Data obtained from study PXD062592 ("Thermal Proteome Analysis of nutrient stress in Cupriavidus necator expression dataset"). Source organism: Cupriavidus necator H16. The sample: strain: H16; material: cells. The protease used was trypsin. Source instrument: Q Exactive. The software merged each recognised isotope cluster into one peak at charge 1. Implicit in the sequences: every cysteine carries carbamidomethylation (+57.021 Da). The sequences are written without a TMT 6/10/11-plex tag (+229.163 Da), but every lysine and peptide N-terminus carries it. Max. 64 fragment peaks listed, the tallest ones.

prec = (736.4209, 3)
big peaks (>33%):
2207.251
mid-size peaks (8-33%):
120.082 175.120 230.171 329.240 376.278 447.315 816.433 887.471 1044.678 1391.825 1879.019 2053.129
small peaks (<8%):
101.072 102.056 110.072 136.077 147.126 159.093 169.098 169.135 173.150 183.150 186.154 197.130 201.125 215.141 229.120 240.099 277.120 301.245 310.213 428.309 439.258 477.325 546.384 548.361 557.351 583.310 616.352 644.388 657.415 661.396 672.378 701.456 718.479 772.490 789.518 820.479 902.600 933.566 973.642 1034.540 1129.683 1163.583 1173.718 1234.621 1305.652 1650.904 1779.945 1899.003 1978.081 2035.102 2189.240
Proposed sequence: VVESGDAFEAALASVKR
Conf.: high, 99%
Elemental formula: C92[13C]8H165N23[15N]2O30
Calculated monoisotopic mass: 2206.2363 Da
Mass error: +2.1 ppm
Intensity explained: 64%
Bonds covered: 13 of 16
From protein: Acetyl/propionyl/methylcrotonyl-CoA carboxylase subunit alpha (accC1, Q0KF85)
Location: 170-186
Taxon: Cupriavidus necator
Observed mass: 2206.241 Da
Order taken from the database: G5-D6, S14-K16
Assigned peaks: {"E immonium": 102.06, "F immonium": 120.08, "y(1)": 175.12, "tag ion": 230.17, "a(1)": 301.25, "b(1)": 329.24, "b(2)": 428.31, "b(3)": 557.35, "b(4)": 644.39, "y(4)-NH3": 701.46, "y(4)": 718.48, "y(5)-NH3": 772.49, "y(5)": 789.52, "b(6)": 816.43, "b(7)": 887.47, "y(6)": 902.60, "y(7)": 973.64, "b(8)": 1034.54, "y(8)": 1044.68, "b(9)": 1163.58, "y(9)": 1173.72, "b(10)": 1234.62, "b(11)": 1305.65, "y(11)": 1391.83, "y(14)": 1650.90, "y(15)": 1779.95, "y(16)": 1879.02, "precursor": 2207.25}